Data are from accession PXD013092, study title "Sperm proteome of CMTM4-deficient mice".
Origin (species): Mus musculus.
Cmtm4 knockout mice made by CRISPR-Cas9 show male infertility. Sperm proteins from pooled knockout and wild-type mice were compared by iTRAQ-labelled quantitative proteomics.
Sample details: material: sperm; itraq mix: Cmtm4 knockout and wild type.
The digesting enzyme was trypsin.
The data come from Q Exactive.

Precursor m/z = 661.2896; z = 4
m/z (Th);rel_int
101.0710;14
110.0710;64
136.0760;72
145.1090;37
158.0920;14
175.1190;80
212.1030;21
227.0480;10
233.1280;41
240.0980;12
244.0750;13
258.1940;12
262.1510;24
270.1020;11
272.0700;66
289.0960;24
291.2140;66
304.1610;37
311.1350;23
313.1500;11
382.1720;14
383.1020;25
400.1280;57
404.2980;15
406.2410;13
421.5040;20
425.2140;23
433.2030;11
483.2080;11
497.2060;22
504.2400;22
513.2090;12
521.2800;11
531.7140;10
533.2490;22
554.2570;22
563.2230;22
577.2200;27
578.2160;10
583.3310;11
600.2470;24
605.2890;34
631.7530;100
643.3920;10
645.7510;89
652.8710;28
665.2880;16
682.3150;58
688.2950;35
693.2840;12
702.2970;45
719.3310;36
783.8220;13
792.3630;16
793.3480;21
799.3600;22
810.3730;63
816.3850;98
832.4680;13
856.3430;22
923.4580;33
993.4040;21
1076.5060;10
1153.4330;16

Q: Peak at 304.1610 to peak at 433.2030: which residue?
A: The step is 129.0420; glutamate (E) has residue mass 129.0426 and matches it.

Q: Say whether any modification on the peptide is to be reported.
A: Yes, report an iTRAQ 4-plex tag on the N-terminus, carbamidomethylation on C2, carbamidomethylation on C4 and carbamidomethylation on C7.

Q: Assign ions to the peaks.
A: 110.07 H immonium | 136.08 Y immonium | 145.11 intact tag | 158.09 y1-NH3 | 175.12 y1 | 212.10 int(PN) | 258.19 b1 | 304.16 y2 | 313.15 int(PNT) | 433.20 y3 | 497.21 b6 2+ | 504.24 y4 | 533.25 b3 | 577.22 b7 2+ | 605.29 y5 | 645.75 b8 2+ | 665.29 a4 | 693.28 b4 | 702.30 b9 2+ | 719.33 y6 | 783.82 b10 2+ | 799.36 y7-NH3 | 816.39 y7 | 856.34 b5 | 993.40 b6 | 1076.51 y9 | 1153.43 b7

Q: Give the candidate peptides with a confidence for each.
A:
  [iTRAQ4plex]-IC[Carbamidomethyl]DC[Carbamidomethyl]YHC[Carbamidomethyl]HIYPYPNTAEER | very high

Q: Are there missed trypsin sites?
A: Count: 0.

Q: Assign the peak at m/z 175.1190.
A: At m/z 175.1190: y1, corresponding to the last residue (R), charge 1+.